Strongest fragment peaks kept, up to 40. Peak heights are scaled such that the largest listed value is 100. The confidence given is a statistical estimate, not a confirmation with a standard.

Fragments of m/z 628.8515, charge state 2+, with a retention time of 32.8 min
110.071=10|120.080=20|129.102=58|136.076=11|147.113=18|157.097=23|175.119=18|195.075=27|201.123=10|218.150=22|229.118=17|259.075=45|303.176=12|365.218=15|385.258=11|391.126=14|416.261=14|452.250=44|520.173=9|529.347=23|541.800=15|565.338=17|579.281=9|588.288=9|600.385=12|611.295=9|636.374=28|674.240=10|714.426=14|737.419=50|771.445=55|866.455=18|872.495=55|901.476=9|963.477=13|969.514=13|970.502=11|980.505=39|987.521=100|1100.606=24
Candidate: GVIDTGNALIQR - 0.99
Modifications: none
Formula: C53H93N17O18
Calculated mass: 1255.6884 Da
Precursor mass error: -0.0 ppm
Neutral mass: 1255.688 Da
Order taken from the database: G1-V2
Peak assignments: 987.52: y9+ | 129.10: a2+ | 771.45: y7+ | 872.50: y8+ | 1100.61: y10+ | 529.35: y4+ | 157.10: b2+ | 175.12: y1+ | 229.12: int(ID) | 541.80: y10-H2O++ | 416.26: y3+ | 714.43: y6+ | 969.51: y9-H2O+ | 303.18: y2+ | 600.39: y5+ | 970.50: y9-NH3+ | 201.12: int(ID-CO)

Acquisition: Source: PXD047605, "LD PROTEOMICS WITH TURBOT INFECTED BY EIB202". Sample: Scophthalmus maximus. The sample: material: liver lipid droplets; time: 48 hours post-injection; treatment: PBS injection (control). Proteins were proteolysed with trypsin. The fragmentation method was HCD, and the measurements were made on Q Exactive HF.